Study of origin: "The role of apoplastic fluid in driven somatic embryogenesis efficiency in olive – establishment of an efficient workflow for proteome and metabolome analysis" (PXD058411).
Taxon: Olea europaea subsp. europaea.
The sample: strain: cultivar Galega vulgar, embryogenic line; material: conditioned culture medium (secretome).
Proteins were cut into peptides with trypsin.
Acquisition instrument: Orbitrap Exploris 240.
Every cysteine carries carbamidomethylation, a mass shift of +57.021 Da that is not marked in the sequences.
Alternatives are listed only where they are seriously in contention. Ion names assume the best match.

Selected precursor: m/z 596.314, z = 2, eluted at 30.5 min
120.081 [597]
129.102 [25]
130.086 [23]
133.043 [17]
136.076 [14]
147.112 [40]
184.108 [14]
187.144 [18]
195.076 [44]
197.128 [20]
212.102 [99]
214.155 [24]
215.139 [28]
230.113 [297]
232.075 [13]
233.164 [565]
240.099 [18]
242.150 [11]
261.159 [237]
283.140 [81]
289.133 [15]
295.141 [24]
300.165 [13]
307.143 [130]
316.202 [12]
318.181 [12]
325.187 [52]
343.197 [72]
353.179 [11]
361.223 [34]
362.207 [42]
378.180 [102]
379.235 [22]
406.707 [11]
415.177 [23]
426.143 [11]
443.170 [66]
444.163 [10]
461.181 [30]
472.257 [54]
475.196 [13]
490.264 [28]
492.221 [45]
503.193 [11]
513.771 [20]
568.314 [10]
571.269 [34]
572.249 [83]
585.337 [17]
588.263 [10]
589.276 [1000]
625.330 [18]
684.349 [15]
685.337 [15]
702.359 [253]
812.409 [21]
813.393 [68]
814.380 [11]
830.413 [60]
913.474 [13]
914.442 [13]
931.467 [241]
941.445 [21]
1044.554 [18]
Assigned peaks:
120.081,F immonium
129.102,y1-H2O
130.086,y1-NH3
133.043,C(cam) immonium
147.112,y1
184.108,int(PN-CO)
187.144,int(LT-CO)
197.128,int(LT-H2O)
212.102,int(PN)
214.155,int(QI-CO)
215.139,int(LT)
230.113,int(TQ)
232.075,int(AC)
233.164,a2
242.150,int(QI)
261.159,b2
283.140,int(PNA)
289.133,y2-H2O
295.141,y5^2
307.143,y2
325.187,int(IPN)
343.197,int(LTQ)
362.207,b3
378.180,y3
443.170,int(PNAC)
472.257,b4-H2O
475.196,y4-NH3
490.264,b4
492.221,y4
513.771,y9-H2O^2
572.249,y5-NH3
585.337,b5-H2O
589.276,y5
685.337,y6-NH3
702.359,y6
813.393,y7-NH3
830.413,y7
914.442,y8-NH3
931.467,y8
1044.554,y9
Best hit: FLTQIPNACK (confidence 99%)
Mods: only the fixed ones
Molecular formula: C53H86N14O15S
Monoisotopic mass: 1190.6118 Da
Explained intensity: 91%
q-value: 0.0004
From protein: Non-specific lipid-transfer protein (OLEA9_A024797, A0A8S0PI75)
Location: 91-100
Taxon: Olea europaea
Observed mass: 1190.613 Da